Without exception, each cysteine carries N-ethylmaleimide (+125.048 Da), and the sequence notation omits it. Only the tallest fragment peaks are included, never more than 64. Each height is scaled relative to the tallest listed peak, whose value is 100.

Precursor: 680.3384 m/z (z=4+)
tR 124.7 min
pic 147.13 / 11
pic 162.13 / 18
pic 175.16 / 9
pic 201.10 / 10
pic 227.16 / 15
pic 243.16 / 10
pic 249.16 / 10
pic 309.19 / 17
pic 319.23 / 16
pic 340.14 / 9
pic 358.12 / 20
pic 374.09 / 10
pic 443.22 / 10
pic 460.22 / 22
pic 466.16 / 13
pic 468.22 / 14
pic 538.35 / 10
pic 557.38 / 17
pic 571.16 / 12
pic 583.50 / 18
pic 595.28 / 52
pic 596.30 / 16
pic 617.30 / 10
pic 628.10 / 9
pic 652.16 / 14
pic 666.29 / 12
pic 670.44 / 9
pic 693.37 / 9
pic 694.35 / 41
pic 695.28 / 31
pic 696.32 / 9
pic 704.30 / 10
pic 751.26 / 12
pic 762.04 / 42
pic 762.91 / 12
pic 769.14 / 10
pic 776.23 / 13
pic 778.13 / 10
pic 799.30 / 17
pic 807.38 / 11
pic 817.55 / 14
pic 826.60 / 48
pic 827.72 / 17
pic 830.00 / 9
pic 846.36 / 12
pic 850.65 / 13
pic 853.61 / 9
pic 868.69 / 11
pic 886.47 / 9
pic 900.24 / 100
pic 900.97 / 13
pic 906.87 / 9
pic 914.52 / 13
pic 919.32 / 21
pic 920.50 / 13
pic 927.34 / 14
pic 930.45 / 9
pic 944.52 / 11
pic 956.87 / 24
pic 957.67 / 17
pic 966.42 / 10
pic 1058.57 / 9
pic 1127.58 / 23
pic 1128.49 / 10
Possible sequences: {"[+42.0106]-FFEEVLLFEDELHDHGVSSLSVK": "85%", "something unlisted": "15%"}
Chemical formula: C125H184N28O40 | Mass error: +0.7 ppm | Share of listed intensity explained: 42% | Cleavages seen: 11 of 22 | Measured neutral mass: 2717.324 Da
Peak annotations:
pic 147.13 / 11 "y1"
pic 162.13 / 18 "a1"
pic 175.16 / 9 "?"
pic 201.10 / 10 "?"
pic 227.16 / 15 "?"
pic 243.16 / 10 "?"
pic 249.16 / 10 "?"
pic 309.19 / 17 "a2"
pic 319.23 / 16 "b2-H2O"
pic 340.14 / 9 "?"
pic 358.12 / 20 "?"
pic 374.09 / 10 "?"
pic 443.22 / 10 "?"
pic 460.22 / 22 "?"
pic 466.16 / 13 "b3"
pic 468.22 / 14 "?"
pic 538.35 / 10 "?"
pic 557.38 / 17 "?"
pic 571.16 / 12 "?"
pic 583.50 / 18 "y11++"
pic 595.28 / 52 "b4"
pic 596.30 / 16 "b4 M+1"
pic 617.30 / 10 "?"
pic 628.10 / 9 "?"
pic 652.16 / 14 "?"
pic 666.29 / 12 "?"
pic 670.44 / 9 "?"
pic 693.37 / 9 "?"
pic 694.35 / 41 "b5"
pic 695.28 / 31 "?"
pic 696.32 / 9 "?"
pic 704.30 / 10 "y13++"
pic 751.26 / 12 "?"
pic 762.04 / 42 "y14++"
pic 762.91 / 12 "?"
pic 769.14 / 10 "?"
pic 776.23 / 13 "?"
pic 778.13 / 10 "?"
pic 799.30 / 17 "?"
pic 807.38 / 11 "b6"
pic 817.55 / 14 "?"
pic 826.60 / 48 "y15++"
pic 827.72 / 17 "?"
pic 830.00 / 9 "?"
pic 846.36 / 12 "b13++"
pic 850.65 / 13 "?"
pic 853.61 / 9 "?"
pic 868.69 / 11 "?"
pic 886.47 / 9 "?"
pic 900.24 / 100 "y16++"
pic 900.97 / 13 "?"
pic 906.87 / 9 "?"
pic 914.52 / 13 "?"
pic 919.32 / 21 "?"
pic 920.50 / 13 "?"
pic 927.34 / 14 "?"
pic 930.45 / 9 "?"
pic 944.52 / 11 "?"
pic 956.87 / 24 "y17++"
pic 957.67 / 17 "?"
pic 966.42 / 10 "?"
pic 1058.57 / 9 "?"
pic 1127.58 / 23 "?"
pic 1128.49 / 10 "?"

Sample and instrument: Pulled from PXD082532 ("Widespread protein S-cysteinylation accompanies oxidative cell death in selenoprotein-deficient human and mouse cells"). Organisms in this study: Homo sapiens and Mus musculus. Recorded for this sample: extract: in-gel tryptic digest. Protease for the digest: trypsin. Instrument = Orbitrap Fusion Lumos; fragmentation = HCD. The fragment scans are low resolution (about ±0.5 m/z).